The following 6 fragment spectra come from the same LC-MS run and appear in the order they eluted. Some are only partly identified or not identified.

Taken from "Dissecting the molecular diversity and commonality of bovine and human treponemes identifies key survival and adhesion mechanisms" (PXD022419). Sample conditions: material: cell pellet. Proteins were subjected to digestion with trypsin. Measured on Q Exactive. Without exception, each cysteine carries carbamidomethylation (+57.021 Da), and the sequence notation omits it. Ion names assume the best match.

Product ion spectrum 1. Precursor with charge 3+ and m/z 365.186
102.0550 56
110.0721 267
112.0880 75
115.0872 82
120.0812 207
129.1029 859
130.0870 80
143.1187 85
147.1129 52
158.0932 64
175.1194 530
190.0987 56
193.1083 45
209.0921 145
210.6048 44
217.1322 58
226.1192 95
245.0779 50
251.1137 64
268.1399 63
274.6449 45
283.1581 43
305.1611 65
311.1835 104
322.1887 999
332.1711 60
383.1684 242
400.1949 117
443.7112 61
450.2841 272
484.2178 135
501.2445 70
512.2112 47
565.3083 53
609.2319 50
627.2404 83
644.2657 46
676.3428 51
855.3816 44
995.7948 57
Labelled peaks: 175.1194 y1, 322.1887 y2, 450.2841 y3, 565.3083 y4, 283.1581 y4^2+, 400.1949 b3, 644.2657 b5, 158.0932 y1-17, 305.1611 y2-17, 217.1322 y3-17^2+, 274.6449 y4-17^2+, 676.3428 y5-18, 268.1399 b2-17, 383.1684 b3-17, 512.2112 b4-17, 627.2404 b5-17, 245.0779 internal-DE, 102.0550 immonium E, 112.0880 immonium R-17, 120.0812 immonium F
Top hit: QRDEDKFR (high, 99%)
Formula: C45H72N16O16

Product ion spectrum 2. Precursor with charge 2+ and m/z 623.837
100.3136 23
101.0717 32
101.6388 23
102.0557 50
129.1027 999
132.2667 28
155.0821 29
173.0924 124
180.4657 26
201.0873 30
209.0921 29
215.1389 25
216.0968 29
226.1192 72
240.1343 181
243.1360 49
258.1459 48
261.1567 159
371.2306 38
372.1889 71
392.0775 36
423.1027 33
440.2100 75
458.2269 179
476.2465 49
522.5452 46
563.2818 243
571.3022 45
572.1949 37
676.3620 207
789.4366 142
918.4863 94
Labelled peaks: 261.1567 y2, 476.2465 y4, 563.2818 y5, 676.3620 y6, 789.4366 y7, 918.4863 y8, 201.0873 b2, 458.2269 b4, 571.3022 b5, 129.1027 y1-18, 372.1889 y3-17, 440.2100 b4-18, 173.0924 a2, 215.1389 internal-EI-28, 216.0968 internal-SQ, 240.1343 internal-EK-18, 243.1360 internal-EI, 258.1459 internal-EK, 371.2306 internal-KEI, 101.0717 immonium Q, 102.0557 immonium E
Top hit: AEKEIISSQNK (high, 99%)
Formula: C52H91N15O20

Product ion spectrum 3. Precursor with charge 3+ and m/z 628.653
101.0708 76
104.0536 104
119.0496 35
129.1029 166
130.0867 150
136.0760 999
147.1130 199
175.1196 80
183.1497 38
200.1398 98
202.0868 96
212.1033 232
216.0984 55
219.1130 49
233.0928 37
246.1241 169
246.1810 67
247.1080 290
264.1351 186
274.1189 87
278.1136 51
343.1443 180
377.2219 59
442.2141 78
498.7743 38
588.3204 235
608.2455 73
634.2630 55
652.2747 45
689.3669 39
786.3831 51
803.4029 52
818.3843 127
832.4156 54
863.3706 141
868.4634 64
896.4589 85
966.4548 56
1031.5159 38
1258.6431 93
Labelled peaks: 175.1196 y1, 608.2455 y5, 818.3843 y7, 896.4589 b9, 216.0984 y4-17^2+, 803.4029 b16-17^2+, 868.4634 a9, 101.0708 immonium Q
Top hit: RGQLPEGSAVAPICEGSR (low, 60%)

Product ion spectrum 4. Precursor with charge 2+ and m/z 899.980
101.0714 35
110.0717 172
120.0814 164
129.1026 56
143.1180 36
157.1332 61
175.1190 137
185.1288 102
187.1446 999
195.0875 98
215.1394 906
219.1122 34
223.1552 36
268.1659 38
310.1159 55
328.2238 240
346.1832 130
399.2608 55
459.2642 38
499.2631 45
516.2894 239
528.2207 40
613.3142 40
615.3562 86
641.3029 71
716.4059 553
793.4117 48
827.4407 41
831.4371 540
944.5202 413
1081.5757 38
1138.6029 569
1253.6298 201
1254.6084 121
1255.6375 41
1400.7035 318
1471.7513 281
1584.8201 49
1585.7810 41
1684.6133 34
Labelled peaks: 175.1190 y1, 346.1832 y3, 459.2642 y4, 516.2894 y5, 615.3562 y6, 716.4059 y7, 831.4371 y8, 944.5202 y9, 1081.5757 y10, 1138.6029 y11, 1253.6298 y12, 1400.7035 y13, 1471.7513 y14, 1584.8201 y15, 215.1394 b2, 328.2238 b3, 399.2608 b4, 499.2631 y5-17, 187.1446 a2, 157.1332 internal-IA-28, 185.1288 internal-IA, 195.0875 internal-GH, 219.1122 internal-AF, 310.1159 internal-DGH, 110.0717 immonium H, 120.0814 immonium F
Top hit: TIIAFDGHIDTVGIGNR (high, 99%)
Formula: C79H127N23O25

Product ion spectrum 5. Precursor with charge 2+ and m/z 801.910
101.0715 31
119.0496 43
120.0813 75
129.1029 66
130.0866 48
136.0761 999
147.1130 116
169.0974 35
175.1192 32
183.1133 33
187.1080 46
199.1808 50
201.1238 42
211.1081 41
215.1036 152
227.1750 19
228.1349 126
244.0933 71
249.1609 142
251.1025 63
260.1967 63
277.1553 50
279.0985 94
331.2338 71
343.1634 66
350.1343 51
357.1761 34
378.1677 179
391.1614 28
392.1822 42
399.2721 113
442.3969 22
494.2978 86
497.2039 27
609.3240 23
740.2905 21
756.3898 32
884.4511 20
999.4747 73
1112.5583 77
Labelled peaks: 147.1130 y1, 260.1967 y2, 331.2338 y3, 494.2978 y4, 609.3240 y5, 756.3898 y6, 884.4511 y7, 999.4747 y8, 1112.5583 y9, 215.1036 b2, 378.1677 b3, 129.1029 y1-18, 130.0866 y1-17, 187.1080 a2, 199.1808 internal-LL-28, 227.1750 internal-LL, 244.0933 internal-DQ, 249.1609 internal-YL-28, 251.1025 internal-DY-28, 277.1553 internal-YL, 279.0985 internal-DY, 350.1343 internal-DYA, 357.1761 internal-LDQ, 391.1614 internal-DQF, 392.1822 internal-DYL, 497.2039 internal-FDYA, 101.0715 immonium Q, 120.0813 immonium F, 136.0761 immonium Y
Top hit: VDYLLDQFDYAIK (high, 99%)
Formula: C76H111N15O23

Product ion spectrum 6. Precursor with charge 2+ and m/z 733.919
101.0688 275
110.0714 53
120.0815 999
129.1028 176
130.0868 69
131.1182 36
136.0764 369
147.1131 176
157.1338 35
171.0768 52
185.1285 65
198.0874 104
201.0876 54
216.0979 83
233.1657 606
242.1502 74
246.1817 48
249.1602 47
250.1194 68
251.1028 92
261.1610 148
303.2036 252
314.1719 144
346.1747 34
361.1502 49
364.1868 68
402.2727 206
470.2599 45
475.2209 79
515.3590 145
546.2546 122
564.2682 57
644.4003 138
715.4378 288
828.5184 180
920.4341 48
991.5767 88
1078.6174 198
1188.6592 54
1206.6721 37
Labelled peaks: 147.1131 y1, 246.1817 y2, 303.2036 y3, 402.2727 y4, 515.3590 y5, 644.4003 y6, 715.4378 y7, 828.5184 y8, 991.5767 y9, 1078.6174 y10, 1206.6721 y11, 261.1610 b2, 129.1028 y1-18, 130.0868 y1-17, 1188.6592 y11-18, 233.1657 a2, 157.1338 internal-LA-28, 185.1285 internal-LA, 198.0874 internal-QS-18, 201.0876 internal-AE, 216.0979 internal-QS, 242.1502 internal-LQ, 251.1028 internal-SY, 314.1719 internal-LAE, 346.1747 internal-SYL-18, 364.1868 internal-SYL, 120.0815 immonium F, 136.0764 immonium Y
Top hit: FLQSYLAELVGVK (high, 99%)
Formula: C70H111N15O19